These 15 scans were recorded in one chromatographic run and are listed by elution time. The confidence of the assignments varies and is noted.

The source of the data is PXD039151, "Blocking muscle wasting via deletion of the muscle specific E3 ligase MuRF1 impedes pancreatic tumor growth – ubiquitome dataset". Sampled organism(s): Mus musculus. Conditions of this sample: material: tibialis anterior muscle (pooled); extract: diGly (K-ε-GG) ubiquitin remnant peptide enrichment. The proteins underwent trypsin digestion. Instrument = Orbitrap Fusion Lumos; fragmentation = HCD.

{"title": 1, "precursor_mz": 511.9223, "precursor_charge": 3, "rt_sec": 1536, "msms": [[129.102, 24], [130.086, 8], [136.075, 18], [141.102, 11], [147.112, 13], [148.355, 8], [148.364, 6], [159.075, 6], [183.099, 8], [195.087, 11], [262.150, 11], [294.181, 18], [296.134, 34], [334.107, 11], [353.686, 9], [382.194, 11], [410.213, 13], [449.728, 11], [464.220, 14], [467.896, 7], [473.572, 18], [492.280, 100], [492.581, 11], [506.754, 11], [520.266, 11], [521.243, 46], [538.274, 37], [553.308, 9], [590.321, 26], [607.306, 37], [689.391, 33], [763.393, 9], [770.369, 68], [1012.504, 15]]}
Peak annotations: y1-18 = 129.10, y1-17 = 130.09, Y immonium = 136.08, y1 = 147.11, internal GT = 159.08, b2 = 195.09, y2 = 294.18, b3 = 296.13, b6(2+) = 382.19, y4 = 492.28, y7(2+) = 506.75, b5 = 521.24, y5 = 607.31, y6 = 770.37, y7 = 1012.50
Top candidate: HGTPQK[+114.0429]YDPTFK as its M+1 isotope
Posterior probability: 0.99
Explained intensity: 61%
Backbone bonds with an ion: 8 of 11
Protein: Choline transporter-like protein 2 (Slc44a2, Q8BY89)
Order not fixed by the main ion series: H1-G2, P4-Q5, P9-T10

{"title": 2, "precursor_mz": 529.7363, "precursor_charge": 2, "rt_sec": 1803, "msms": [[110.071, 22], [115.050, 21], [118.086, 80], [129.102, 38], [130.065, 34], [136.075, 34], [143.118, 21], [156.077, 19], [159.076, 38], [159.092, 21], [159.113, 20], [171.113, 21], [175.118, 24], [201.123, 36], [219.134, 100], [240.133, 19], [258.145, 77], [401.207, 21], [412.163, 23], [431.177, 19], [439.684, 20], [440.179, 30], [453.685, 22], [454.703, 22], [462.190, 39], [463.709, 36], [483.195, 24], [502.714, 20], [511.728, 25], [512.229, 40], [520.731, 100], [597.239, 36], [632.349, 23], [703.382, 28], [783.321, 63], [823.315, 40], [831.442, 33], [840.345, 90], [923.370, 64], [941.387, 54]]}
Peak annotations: H immonium = 110.07, b2 = 115.05, y1 = 118.09, internal GT = 159.08, W immonium = 159.09, y2-18 = 201.12, y2 = 219.13, y3-18 = 258.15, b9-17(2+) = 412.16, b10-18(2+) = 462.19, y9-18(2+) = 463.71, b6 = 483.20, p-18(2+) = 520.73, b7 = 597.24, b8 = 783.32, b9-17 = 823.32, b9 = 840.35, b10-18 = 923.37, b10 = 941.39
Top candidate: GGSGSHNWGTV
Posterior probability: 0.99
Precursor error: +0.3 ppm
Explained intensity: 64%
Backbone bonds with an ion: 6 of 10
Protein: SERPINE1 mRNA-binding protein 1 (Serbp1, Q9CY58)
Specificity: one end was not made by the enzyme
Order not fixed by the main ion series: S3-H6

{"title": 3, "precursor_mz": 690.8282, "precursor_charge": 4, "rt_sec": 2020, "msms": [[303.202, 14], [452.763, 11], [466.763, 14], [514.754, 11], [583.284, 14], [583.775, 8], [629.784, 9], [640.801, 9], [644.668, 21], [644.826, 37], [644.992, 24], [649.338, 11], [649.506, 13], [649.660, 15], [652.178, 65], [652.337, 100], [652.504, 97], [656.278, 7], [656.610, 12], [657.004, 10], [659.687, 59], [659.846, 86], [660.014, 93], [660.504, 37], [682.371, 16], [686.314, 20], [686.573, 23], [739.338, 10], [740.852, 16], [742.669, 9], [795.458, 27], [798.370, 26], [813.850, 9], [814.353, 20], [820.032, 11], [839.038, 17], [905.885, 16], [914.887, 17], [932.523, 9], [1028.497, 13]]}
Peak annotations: y3 = 303.20, b7(2+) = 466.76, y10(2+) = 514.75, y11(2+) = 583.28, y12(2+) = 640.80, b5 = 682.37, p-18(4+) = 686.31, p-17(4+) = 686.57, y20(3+) = 739.34, b12(2+) = 740.85, b6 = 795.46, b13(2+) = 798.37, y16(2+) = 813.85, b21(3+) = 820.03, b22(3+) = 839.04, y17-18(2+) = 905.89, y17(2+) = 914.89, b7 = 932.52, y10 = 1028.50
Top candidate: LRQFHLHW[+15.9949]GSSDDHGSEHTVDGVK
Posterior probability: 0.40

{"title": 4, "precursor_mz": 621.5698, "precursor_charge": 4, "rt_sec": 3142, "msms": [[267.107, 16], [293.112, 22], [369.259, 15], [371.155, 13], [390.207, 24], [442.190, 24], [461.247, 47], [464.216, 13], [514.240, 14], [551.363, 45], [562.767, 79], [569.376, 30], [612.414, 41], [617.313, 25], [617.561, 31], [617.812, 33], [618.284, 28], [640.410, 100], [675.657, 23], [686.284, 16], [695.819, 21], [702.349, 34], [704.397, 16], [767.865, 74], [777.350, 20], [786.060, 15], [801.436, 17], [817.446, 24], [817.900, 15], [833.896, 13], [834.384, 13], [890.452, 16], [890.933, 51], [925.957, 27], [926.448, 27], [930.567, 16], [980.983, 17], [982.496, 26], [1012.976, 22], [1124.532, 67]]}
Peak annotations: y3 = 390.21, y4 = 461.25, y12(3+) = 464.22, y9(2+) = 514.24, y10(2+) = 562.77, p-17(4+) = 617.31, p-17(4+) 13C = 617.56, p-17(4+) 13C2 = 617.81, y11-18(2+) = 618.28, y12(2+) = 695.82, b6 = 704.40, y13(2+) = 777.35, y14(2+) = 833.90, b15(2+) = 890.45, y16(2+) = 925.96, b8 = 930.57, y17(2+) = 982.50, y10 = 1124.53
Top candidate: KYEVLALLYHEPPED[-18.0106]DKASQR
Posterior probability: 0.40
Alternatives: KYEVLALLYHEPPEDD[-18.0106]KASQR - 0.40; KYEVLALLYHEPPE[-18.0106]DDKASQR - 0.10
The fragments leave the site open.
Protein: Calsequestrin-1 (Casq1, O09165)

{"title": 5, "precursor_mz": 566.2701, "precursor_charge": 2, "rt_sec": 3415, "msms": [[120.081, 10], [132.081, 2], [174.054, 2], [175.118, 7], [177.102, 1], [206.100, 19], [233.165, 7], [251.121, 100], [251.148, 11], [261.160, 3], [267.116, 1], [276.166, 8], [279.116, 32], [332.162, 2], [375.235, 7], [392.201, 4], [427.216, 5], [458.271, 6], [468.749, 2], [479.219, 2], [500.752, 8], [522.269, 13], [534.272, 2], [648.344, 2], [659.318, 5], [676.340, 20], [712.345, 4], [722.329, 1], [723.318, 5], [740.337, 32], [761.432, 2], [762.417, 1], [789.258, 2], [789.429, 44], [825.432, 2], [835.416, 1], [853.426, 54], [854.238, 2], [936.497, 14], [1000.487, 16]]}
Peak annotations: F immonium = 120.08, y1 = 175.12, internal FL-28 = 233.17, a2 = 251.12, internal FL = 261.16, y2 = 276.17, b2 = 279.12, internal LW[+31.9898] = 332.16, y3 = 375.24, b3 = 392.20, y6(2+) = 427.22, y4-64 = 458.27, y7-64(2+) = 468.75, y7(2+) = 500.75, y4 = 522.27, p-64(2+) = 534.27, y5-64 = 676.34, y5-18 = 722.33, y5-17 = 723.32, y5 = 740.34, y6-64 = 789.43, y6-18 = 835.42, y6 = 853.43, y7-64 = 936.50, y7 = 1000.49
Top candidate: MFLW[+31.9898]M[+15.9949]VTR
Posterior probability: 0.90
Precursor error: +0.3 ppm
Explained intensity: 88%
Backbone bonds with an ion: 7 of 7
Order not fixed by the main ion series: none

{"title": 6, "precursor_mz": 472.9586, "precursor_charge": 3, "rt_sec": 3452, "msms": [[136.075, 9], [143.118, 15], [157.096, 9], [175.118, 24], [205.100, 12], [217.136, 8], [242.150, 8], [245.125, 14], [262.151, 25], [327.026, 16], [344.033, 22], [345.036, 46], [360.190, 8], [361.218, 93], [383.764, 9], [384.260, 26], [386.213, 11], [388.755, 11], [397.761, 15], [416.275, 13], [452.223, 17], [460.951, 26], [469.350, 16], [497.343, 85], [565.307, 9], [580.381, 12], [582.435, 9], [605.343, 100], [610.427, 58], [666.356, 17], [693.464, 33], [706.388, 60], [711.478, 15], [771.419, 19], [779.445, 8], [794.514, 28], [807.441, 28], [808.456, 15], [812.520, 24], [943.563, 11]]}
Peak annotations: y1 = 175.12, internal GAI = 242.15, y2-17 = 245.13, y2 = 262.15, y3 = 361.22, b4 = 384.26, b8-18(2+) = 397.76, a5 = 469.35, b5 = 497.34, a6 = 582.44, y5 = 605.34, b6 = 610.43, b7-18 = 693.46, y6 = 706.39, b7 = 711.48, b8-18 = 794.51, y7 = 807.44, b8 = 812.52, b9 = 943.56
Top candidate: LK[+14.0157]GAILTTMLVSR
Posterior probability: 0.85
Precursor error: +0.4 ppm
Explained intensity: 68%
Backbone bonds with an ion: 9 of 12
Protein: Calcium/calmodulin-dependent protein kinase type II subunit gamma (Camk2g, Q923T9)
Order not fixed by the main ion series: L1-A4

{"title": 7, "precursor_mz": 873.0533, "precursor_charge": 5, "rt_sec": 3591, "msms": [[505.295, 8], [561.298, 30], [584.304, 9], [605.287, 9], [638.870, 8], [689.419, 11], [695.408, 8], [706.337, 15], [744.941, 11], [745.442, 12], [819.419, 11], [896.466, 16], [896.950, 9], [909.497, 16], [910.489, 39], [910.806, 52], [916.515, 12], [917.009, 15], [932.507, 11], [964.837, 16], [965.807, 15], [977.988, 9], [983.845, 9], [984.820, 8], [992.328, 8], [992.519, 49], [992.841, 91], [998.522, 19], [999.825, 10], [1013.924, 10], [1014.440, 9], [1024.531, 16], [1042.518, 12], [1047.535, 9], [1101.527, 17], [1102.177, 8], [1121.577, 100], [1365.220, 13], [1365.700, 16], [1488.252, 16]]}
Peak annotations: y5 = 505.30, y11(2+) = 561.30, b11(2+) = 638.87, y7 = 689.42, b12(2+) = 695.41, b13(2+) = 744.94, b13(2+) 13C = 745.44, y9 = 909.50, b24(3+) = 910.49, b16(2+) = 916.52, b16(2+) 13C = 917.01, b25(3+) = 964.84, b26(3+) = 998.52, y10 = 1024.53, b27(3+) = 1047.54, y11 = 1121.58, b24(2+) = 1365.22, b26-18(2+) = 1488.25
Top candidate: ITISHVGRFHKLVIDDVRPEDEGDYTFVPDGYALSLSAK as its M+1 isotope
Posterior probability: 0.90
Explained intensity: 47%
Backbone bonds with an ion: 13 of 38
Protein: Myosin-binding protein C, fast-type (Mybpc2, Q5XKE0)
Order not fixed by the main ion series: I1-K11, I14-D16, V17-D24, G31-Y32, A33-L34, S35-K39

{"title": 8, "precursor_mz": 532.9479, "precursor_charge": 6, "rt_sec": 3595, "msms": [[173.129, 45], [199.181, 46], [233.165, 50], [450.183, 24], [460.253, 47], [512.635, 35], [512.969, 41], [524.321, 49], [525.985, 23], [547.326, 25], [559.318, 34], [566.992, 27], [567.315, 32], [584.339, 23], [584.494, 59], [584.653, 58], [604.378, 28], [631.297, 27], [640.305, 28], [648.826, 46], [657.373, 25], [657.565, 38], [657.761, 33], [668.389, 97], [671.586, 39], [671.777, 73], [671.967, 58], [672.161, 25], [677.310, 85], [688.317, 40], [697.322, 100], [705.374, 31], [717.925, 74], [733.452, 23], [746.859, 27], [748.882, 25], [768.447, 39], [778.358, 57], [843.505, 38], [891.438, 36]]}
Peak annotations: a2 = 233.17, y4 = 460.25, y14(3+) = 512.64, y14(3+) 13C = 512.97, y10(2+) = 547.33, y5 = 559.32, y15(3+) = 566.99, b11-18(2+) = 631.30, b11(2+) = 640.31, y12(2+) = 668.39, b12-18(2+) = 688.32, b12(2+) = 697.32, y13(2+) = 717.93, b13(2+) = 746.86, y14(2+) = 768.45, y8 = 843.51
Top candidate: FIFKESHDSTSNVYTVELHIGKVVLGDR as its M+2 isotope
Posterior probability: 0.90
Explained intensity: 43%
Backbone bonds with an ion: 10 of 27
Protein: Myosin-binding protein C, fast-type (Mybpc2, Q5XKE0)
Order not fixed by the main ion series: F1-S11, E17-L18, H19-I20, G21-V23, L25-R28

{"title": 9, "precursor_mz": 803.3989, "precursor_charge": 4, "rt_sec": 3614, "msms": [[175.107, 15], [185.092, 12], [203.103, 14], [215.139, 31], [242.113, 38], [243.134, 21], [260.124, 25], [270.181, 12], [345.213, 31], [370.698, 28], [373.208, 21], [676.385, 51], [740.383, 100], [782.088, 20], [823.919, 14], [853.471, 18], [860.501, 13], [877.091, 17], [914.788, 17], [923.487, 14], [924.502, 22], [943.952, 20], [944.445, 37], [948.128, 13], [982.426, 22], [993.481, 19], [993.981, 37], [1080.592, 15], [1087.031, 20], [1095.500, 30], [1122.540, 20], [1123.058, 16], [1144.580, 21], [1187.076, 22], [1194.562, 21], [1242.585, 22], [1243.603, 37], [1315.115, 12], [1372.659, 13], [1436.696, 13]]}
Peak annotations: a2 = 215.14, b2 = 243.13, internal LVG = 270.18, y17(2+) = 944.45, y18(2+) = 993.98, y20(2+) = 1087.03, y21(2+) = 1122.54, y22(2+) = 1187.08, y11 = 1243.60
Top candidate: ELVGYYIEASVVGSGKWEPC[+57.0215]NN[+0.9840]NPVKGSR
Posterior probability: 0.25
Alternatives: ELVGYYIEASVVGSGKWEPC[+57.0215]N[+0.9840]NNPVKGSR - 0.25; ELVGYYIEASVVGSGKWEPC[+57.0215]NNN[+0.9840]PVKGSR - 0.20

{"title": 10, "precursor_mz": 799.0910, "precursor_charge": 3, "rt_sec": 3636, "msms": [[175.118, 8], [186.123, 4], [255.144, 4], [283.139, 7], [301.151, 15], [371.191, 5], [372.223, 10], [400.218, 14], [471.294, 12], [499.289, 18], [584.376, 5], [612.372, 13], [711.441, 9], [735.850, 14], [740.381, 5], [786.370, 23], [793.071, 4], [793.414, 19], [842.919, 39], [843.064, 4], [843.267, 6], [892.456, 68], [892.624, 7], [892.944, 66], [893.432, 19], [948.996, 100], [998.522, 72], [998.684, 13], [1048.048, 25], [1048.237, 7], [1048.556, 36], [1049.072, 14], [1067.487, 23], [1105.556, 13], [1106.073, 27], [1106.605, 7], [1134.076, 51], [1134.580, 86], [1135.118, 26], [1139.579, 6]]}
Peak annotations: y1 = 175.12, b2 = 186.12, b3-18 = 283.14, b3 = 301.15, internal GDVV = 371.19, a4 = 372.22, b4 = 400.22, a5 = 471.29, b5 = 499.29, a6 = 584.38, b6 = 612.37, b7 = 711.44, y13(2+) = 735.85, y14(2+) = 786.37, p-17(3+) = 793.41, y15(2+) = 842.92, y16(2+) = 892.46, y17(2+) = 949.00, y18(2+) = 998.52, y19(2+) = 1048.05, y19(2+) 13C = 1048.56, y10 = 1067.49, y20(2+) = 1105.56, y21(2+) = 1134.08, y21(2+) 13C = 1134.58
Top candidate: KGDVVIVLTGW[+3.9949]RPGSGFTNTMR
Posterior probability: 0.85
Precursor error: +1.4 ppm
Explained intensity: 76%
Backbone bonds with an ion: 11 of 21
Protein: Pyruvate kinase PKM (Pkm, P52480)
Order not fixed by the main ion series: G10-R12, P13-M21

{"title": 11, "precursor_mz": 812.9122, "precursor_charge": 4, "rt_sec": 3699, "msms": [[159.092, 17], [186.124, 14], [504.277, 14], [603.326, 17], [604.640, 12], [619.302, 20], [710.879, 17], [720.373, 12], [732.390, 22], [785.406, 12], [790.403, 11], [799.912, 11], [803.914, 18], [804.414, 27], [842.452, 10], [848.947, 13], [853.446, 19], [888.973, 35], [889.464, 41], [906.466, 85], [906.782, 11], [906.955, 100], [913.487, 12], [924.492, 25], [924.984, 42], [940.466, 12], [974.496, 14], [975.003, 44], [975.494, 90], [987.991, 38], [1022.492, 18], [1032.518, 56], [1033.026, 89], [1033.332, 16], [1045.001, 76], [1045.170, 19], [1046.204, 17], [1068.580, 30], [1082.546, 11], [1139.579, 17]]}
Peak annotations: W immonium = 159.09, b2 = 186.12, y3 = 504.28, b11(2+) = 603.33, b17(3+) = 604.64, y4 = 619.30, b13(2+) = 720.37, y5 = 732.39, b15-18(2+) = 790.40, b16(2+) = 848.95, b17(2+) = 906.47, y16(2+) = 940.47, y7 = 975.49, b18(2+) = 987.99, b19(2+) = 1045.00, b10 = 1068.58
Top candidate: GKVEAHFSLVHYAGTVDYNIAGWLDK[+114.0429]N[+0.9840]K as its M+1 isotope
Posterior probability: 0.90
Explained intensity: 41%
Backbone bonds with an ion: 13 of 27
Protein: Myosin-1 (Myh1, Q5SX40)
Order not fixed by the main ion series: G1-K2, V3-V10, G14-V16, I20-A21, G22-W23, K26-K28

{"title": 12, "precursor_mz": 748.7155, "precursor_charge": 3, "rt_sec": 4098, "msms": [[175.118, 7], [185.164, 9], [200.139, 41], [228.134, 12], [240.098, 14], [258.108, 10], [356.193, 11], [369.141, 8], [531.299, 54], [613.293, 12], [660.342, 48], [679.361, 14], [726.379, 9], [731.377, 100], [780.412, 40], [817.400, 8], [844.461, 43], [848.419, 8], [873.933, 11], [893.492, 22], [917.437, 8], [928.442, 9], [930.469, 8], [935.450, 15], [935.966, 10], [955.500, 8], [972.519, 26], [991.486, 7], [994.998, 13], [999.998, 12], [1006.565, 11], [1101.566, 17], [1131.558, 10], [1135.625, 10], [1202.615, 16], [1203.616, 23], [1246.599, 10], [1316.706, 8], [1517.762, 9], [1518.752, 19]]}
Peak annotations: y1 = 175.12, a2 = 200.14, b2 = 228.13, internal QE-18 = 240.10, internal QE = 258.11, b3 = 356.19, y4 = 531.30, b5 = 613.29, y5 = 660.34, b6 = 726.38, y6 = 731.38, y7 = 844.46, b8 = 928.44, y16-17(2+) = 935.97, y8-17 = 955.50, y8 = 972.52, y17-17(2+) = 1000.00, y9 = 1101.57, y10 = 1202.62, y10 13C = 1203.62, y13 = 1517.76, y13 13C = 1518.75
Top candidate: NLQQEISDLTEQIAEGGK[+114.0429]R as its M+1 isotope
Posterior probability: 0.99
Explained intensity: 70%
Backbone bonds with an ion: 13 of 18
Order not fixed by the main ion series: N1-L2, Q4-E5, S7-D8, G16-K18

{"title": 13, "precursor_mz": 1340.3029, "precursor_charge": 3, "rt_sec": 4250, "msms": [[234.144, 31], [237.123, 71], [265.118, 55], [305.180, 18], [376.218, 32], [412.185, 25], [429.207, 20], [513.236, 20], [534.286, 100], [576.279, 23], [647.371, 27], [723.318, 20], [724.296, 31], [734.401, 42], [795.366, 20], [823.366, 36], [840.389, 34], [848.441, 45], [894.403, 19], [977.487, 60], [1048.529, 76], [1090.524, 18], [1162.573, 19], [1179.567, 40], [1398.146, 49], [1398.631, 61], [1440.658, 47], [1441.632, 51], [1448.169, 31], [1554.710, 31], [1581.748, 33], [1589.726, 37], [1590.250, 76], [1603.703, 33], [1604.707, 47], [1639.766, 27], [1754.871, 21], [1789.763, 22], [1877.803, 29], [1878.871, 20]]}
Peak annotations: y2 = 234.14, a2 = 237.12, b2 = 265.12, y3 = 305.18, y4 = 376.22, b3 = 412.19, internal TNNV = 429.21, b4 = 513.24, y6 = 534.29, y7 = 647.37, b6-18 = 723.32, b6-17 = 724.30, y8 = 734.40, b7-17 = 823.37, b7 = 840.39, y9 = 848.44, b8-17 = 894.40, y10 = 977.49, y11 = 1048.53, y12 = 1179.57, y26(2+) = 1398.15, y14 = 1440.66, y29(2+) = 1554.71, y30-17(2+) = 1581.75, y30(2+) = 1590.25, y15 = 1603.70, y15 13C = 1604.71, y31(2+) = 1639.77, y17 = 1789.76
Top candidate: TYFTNNVATLVFNKVSIN[+0.9840]DSGEYTC[+57.0215]MAENSIGTAASK
Posterior probability: 0.35
Alternatives: TYFTNNVATLVFN[+0.9840]KVSINDSGEYTC[+57.0215]MAENSIGTAASK - 0.35; TYFTNNVATLVFNKVSINDSGEYTC[+57.0215]MAENSIGTAASK as its M+1 isotope - 0.10
Protein: Titin (Ttn, A2ASS6)

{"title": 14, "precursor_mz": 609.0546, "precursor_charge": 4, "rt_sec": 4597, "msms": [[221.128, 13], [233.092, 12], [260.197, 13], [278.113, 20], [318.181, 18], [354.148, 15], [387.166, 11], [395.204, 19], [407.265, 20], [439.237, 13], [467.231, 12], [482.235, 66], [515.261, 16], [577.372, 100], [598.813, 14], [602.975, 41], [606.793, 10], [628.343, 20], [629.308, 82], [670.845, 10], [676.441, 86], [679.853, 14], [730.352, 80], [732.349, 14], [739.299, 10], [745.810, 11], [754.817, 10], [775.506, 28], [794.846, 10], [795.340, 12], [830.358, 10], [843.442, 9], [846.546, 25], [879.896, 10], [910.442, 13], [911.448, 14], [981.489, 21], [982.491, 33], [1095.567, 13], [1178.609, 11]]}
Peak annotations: y2 = 260.20, b2 = 278.11, internal GIF = 318.18, y3 = 407.27, y5 = 577.37, y6 = 676.44, y7 = 775.51, y8 = 846.55
Top candidate: YNTFGEALKQPDGIAVVGIFLK + an iron(III) ion in place of three protons (+52.911 Da) (site open)
Posterior probability: 0.40

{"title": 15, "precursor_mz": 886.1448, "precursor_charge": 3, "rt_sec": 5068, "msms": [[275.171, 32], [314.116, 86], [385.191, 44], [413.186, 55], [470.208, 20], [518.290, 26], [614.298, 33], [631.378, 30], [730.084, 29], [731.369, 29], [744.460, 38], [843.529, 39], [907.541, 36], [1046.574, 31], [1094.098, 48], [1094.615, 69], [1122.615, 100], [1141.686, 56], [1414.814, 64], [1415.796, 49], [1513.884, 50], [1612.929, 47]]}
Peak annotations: y2 = 275.17, b3 = 314.12, a4 = 385.19, b4 = 413.19, b5 = 470.21, y4 = 518.29, y5 = 631.38, y6 = 744.46, y7 = 843.53, y20(2+) = 1094.10, y21(2+) = 1122.62, y10 = 1141.69, y12 = 1414.81, y13 = 1513.88, y14 = 1612.93
Top candidate: C[+39.9949]VAVGPGGYTVVVC[+57.0215]IGQIVLLKDQK
Posterior probability: 0.70